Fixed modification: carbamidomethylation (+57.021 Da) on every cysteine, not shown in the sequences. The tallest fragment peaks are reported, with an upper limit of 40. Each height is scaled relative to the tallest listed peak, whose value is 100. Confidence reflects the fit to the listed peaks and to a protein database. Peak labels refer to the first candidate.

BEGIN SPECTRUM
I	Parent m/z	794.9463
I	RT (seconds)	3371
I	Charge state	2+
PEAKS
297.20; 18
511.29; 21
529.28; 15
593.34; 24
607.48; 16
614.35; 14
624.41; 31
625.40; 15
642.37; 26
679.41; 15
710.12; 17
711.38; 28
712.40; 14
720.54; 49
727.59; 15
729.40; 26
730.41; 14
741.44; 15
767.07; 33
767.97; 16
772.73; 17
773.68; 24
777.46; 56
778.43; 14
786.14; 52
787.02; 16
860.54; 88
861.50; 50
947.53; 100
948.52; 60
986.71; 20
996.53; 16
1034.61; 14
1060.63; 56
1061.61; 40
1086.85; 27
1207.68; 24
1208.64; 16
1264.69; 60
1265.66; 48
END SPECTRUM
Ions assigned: 297.20 -> a4, 511.29 -> b6-H2O, 529.28 -> b6, 593.34 -> y5, 614.35 -> a7, 624.41 -> b7-H2O, 625.40 -> b7-H2O+i, 642.37 -> b7, 711.38 -> b8-H2O, 712.40 -> b8-H2O+i, 729.40 -> b8, 730.41 -> b8+i, 786.14 -> p-H2O²⁺, 860.54 -> y8, 861.50 -> y8+i, 947.53 -> y9, 948.52 -> y9+i, 996.53 -> b11, 1060.63 -> y10, 1061.61 -> y10+i, 1207.68 -> y11, 1208.64 -> y11+i, 1264.69 -> y12, 1265.66 -> y12+i
Likeliest peptide: GPGIGFLSPAVGTLFR (fairly confident)
PTMs: none; Molecular formula: C75H117N19O19; Share of listed intensity explained: 70%; Observed mass: 1587.878 Da

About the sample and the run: Conditions of this sample: run type: standard; material: synthetic tryptic peptide pool. Recorded with CID fragmentation (instrument: Orbitrap Fusion ETD). Fragments were measured at unit resolution, so match them within 0.5 m/z. The sample consists of synthetic peptides.